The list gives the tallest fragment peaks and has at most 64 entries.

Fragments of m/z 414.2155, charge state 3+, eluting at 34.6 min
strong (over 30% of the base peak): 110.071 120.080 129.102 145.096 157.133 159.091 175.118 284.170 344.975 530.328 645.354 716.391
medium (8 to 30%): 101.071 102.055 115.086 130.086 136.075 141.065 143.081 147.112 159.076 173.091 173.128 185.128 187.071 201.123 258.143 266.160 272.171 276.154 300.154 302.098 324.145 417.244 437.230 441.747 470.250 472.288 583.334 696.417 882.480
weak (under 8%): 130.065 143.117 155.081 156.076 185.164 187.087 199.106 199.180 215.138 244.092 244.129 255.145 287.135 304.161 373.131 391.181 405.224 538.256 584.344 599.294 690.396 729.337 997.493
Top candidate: TAADGEILWHK [99%]
Mods: none
Formula: C56H85N15O17
Calculated mass: 1239.6248 Da
Precursor mass error: -0.1 ppm
Intensity explained: 38%
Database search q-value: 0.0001
Observed mass: 1239.625 Da
Order not shown by the fragments: T1-A2, G5-E6
Labelled peaks:
- immonium E, 102.055
- immonium H, 110.071
- y1-H2O, 129.102
- y1-NH3, 130.086
- a2, 145.096
- y1, 147.112
- b2-H2O, 155.081
- immonium W, 159.091
- b2, 173.091
- int ADG, 244.092
- b3, 244.129
- y2-H2O, 266.160
- y2, 284.170
- int GEI, 300.154
- int DGE, 302.098
- int ADGE, 373.131
- int LWH, 437.230
- y7++, 441.747
- y3, 470.250
- y4, 583.334
- y5, 696.417
- y7, 882.480

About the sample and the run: Enzyme used for proteolysis: trypsin. Note that the instrument was Q Exactive HF.